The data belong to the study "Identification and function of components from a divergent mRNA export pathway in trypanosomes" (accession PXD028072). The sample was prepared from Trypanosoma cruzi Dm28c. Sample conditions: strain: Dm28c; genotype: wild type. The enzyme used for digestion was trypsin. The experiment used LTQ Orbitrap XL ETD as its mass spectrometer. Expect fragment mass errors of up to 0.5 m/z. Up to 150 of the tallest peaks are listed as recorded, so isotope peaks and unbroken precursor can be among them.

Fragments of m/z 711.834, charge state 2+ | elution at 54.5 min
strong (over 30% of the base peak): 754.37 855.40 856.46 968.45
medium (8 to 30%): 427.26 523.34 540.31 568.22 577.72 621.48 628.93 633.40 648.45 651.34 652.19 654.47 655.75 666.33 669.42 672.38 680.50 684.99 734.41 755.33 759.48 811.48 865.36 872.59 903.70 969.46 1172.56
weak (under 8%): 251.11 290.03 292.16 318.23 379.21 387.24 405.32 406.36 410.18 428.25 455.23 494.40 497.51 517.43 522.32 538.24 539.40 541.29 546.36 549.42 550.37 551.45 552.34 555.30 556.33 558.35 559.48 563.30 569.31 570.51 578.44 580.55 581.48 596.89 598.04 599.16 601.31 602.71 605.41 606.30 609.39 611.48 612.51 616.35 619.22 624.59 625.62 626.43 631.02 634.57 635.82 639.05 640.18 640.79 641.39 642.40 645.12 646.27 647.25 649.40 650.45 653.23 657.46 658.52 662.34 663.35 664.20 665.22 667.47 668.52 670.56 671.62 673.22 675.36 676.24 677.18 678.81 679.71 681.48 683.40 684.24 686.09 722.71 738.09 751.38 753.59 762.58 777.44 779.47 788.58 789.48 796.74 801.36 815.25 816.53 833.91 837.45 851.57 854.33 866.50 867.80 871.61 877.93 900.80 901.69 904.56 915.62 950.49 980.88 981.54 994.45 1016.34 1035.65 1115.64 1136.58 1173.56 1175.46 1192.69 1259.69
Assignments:
b2+ 251.11
y3+ 379.21
a4+ 427.26
b4+ 455.23
a5+ 540.31
b5+ 568.22
b5+ 13C 569.31
y11-H2O++ 621.48
b6-H2O+ 651.34
b6-H2O+ 13C 652.19
b6+ 669.42
b6+ 13C 670.56
y6+ 754.37
y6+ 13C 755.33
y7+ 855.40
y7+ 13C 856.46
y8-H2O+ 950.49
y8+ 968.45
y8+ 13C 969.46
y9+ 1115.64
y10+ 1172.56
y10+ 13C 1173.56
y11+ 1259.69
Proposed peptide: YSGFLTPYDTMK [99%]
Monoisotopic mass: 1421.6537 Da | Matched intensity: 42% | Bonds covered: 7 of 11 | From protein: Glycerol-3-phosphate dehydrogenase (TCDM_07435, V5AUH1) | Location: 280-291 | Taxon: Trypanosoma cruzi | Observed mass: 1421.653 Da | Order taken from the database: P7-D9, T10-K12